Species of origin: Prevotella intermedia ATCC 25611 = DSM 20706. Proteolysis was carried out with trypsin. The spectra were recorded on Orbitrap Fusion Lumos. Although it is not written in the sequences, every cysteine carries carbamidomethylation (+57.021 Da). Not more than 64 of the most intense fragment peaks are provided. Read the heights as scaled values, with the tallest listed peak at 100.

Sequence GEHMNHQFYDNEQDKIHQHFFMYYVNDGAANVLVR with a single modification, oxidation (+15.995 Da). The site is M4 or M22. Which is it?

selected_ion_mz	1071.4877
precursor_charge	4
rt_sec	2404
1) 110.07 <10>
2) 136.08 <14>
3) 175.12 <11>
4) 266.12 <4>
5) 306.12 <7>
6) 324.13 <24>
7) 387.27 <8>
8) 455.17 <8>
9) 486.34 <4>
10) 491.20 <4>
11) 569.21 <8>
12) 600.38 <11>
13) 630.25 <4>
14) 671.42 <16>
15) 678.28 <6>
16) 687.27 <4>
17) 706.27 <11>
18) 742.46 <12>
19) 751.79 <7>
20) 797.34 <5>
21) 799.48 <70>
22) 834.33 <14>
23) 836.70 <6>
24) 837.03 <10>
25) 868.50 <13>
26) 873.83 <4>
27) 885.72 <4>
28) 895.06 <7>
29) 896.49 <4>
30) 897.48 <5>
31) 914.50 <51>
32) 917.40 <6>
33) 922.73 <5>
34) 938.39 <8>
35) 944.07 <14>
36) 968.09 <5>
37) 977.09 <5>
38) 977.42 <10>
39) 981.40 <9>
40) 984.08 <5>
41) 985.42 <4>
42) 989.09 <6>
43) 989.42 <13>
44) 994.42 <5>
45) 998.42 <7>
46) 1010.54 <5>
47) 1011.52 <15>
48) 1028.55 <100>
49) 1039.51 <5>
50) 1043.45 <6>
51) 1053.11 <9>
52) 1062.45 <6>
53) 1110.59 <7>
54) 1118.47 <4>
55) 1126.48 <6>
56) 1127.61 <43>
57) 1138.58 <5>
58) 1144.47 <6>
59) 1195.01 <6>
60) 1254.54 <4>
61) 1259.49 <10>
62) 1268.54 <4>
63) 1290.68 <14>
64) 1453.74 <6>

M22 is the modified position, so the peptide reads GEHMNHQFYDNEQDKIHQHFFM[Oxidation]YYVNDGAANVLVR. With the modification on M22 there is a fit to b6 at 706.27, b7 at 834.33 and b10 at 1259.49; with it on M4 there is not.

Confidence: very high, 99%
Interpreted peaks: 1028.55 -> y10 | 799.48 -> y8 | 914.50 -> y9 | 1127.61 -> y11 | 324.13 -> b3 | 671.42 -> y6 | 1011.52 -> y10-NH3 | 834.33 -> b7 | 1290.68 -> y12 | 136.08 -> immonium Y | 944.07 -> b22^3 | 742.46 -> y7 | 706.27 -> b6 | 175.12 -> y1 | 600.38 -> y5 | 1259.49 -> b10 | 110.07 -> immonium H | 981.40 -> b8 | 387.27 -> y3 | 455.17 -> b4 | 569.21 -> b5 | 306.12 -> b3-H2O | 751.79 -> b12^2 | 998.42 -> b23^3 | 1110.59 -> y11-NH3 | 895.06 -> b21^3 | 1144.47 -> b9 | 1453.74 -> y13 | 1126.48 -> b18^2 | 1195.01 -> b19^2 | 1062.45 -> b17^2 | 678.28 -> a6 | 1010.54 -> y10-H2O | 897.48 -> y9-NH3 | 687.27 -> b11^2 | 896.49 -> y9-H2O | 985.42 -> b16-NH3^2 | 1268.54 -> b20^2 | 630.25 -> b10^2 | 266.12 -> internal HQ | 486.34 -> y4 | 491.20 -> b8^2